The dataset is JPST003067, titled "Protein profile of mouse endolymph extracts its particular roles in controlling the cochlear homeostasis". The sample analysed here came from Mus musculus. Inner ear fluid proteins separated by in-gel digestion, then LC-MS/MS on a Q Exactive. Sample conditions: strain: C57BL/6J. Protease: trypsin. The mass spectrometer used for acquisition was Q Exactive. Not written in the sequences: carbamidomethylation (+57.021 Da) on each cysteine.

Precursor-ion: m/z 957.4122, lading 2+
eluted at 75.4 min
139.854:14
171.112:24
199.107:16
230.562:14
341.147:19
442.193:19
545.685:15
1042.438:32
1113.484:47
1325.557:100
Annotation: 1042.438 y8, 1113.484 y9 +A, 1325.557 y11 +PD, 199.107 b2 +TP, 442.193 b4 +EN, 171.112 a2, 341.147 int PEN
Best candidate: TPENFPDAGLEMNYCR (prob. 90%)
PTMs: only the fixed ones; Chemical formula: C81H120N22O28S2; Calculated monoisotopic mass: 1912.8084 Da; Precursor mass error: +0.8 ppm; Share of listed intensity explained: 86%; Bond coverage: 5 of 15; Source protein: Plasminogen (Plg, P20918); Position in protein: 412-427; Protein's organism: Mus musculus; Observed mass: 1912.810 Da; Order taken from the database: T1-P2, E3-N4, P6-D7, G9-R16